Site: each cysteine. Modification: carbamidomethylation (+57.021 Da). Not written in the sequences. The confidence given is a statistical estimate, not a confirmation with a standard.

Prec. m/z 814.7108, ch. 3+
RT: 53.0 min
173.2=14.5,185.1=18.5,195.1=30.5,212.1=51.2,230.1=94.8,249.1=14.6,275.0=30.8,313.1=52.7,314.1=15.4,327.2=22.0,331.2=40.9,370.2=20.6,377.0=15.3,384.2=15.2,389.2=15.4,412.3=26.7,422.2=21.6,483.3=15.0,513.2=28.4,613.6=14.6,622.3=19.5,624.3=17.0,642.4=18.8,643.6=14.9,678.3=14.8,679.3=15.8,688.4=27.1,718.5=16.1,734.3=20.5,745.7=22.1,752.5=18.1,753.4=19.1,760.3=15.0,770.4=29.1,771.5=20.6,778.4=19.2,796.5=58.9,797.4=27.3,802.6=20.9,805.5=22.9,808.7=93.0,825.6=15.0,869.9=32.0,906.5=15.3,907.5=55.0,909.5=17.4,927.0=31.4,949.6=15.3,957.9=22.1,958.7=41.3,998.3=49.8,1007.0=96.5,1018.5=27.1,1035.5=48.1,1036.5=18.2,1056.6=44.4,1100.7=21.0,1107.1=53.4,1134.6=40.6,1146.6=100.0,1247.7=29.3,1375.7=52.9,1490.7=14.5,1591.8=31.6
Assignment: TQTVCNFTDGALVQHQEWDGK(+8.01) [99%]
Theoretical neutral mass: 2441.1161 Da; Precursor mass error: -2.3 ppm; Intensity explained: 57%; Backbone bonds with an ion: 17 of 20; Precursor neutral mass: 2441.111 Da; Stretches of unproven order: T1-Q2, G10-A11, G20-K21
Matched peaks: 1007.0 [y17++], 230.1 [b2+], 808.7 [precursor-H2O+++], 796.5 [y14++], 907.5 [y7+], 1107.1 [y19++], 1375.7 [y12+], 212.1 [y2+], 1035.5 [y8+], 1056.6 [y18++], 331.2 [b3+], 1134.6 [y9+], 869.9 [y15++], 1591.8 [y14+], 927.0 [y16++], 1247.7 [y10+], 770.4 [y6+], 513.2 [y4+], 688.4 [y12++], 1018.5 [y8-NH3+], 412.3 [b4-H2O+], 327.2 [y3+], 753.4 [y6-NH3+], 642.4 [y5+], 1036.5 [y8+ isotope], 752.5 [y6-H2O+], 624.3 [y10++ or y5-H2O+], 1490.7 [y13+]

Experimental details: The sample was obtained from Homo sapiens. Proteins were cut into peptides with trypsin. Fragmentation: HCD; instrument: Orbitrap Ascend. The fragment scans are low resolution (about ±0.5 m/z).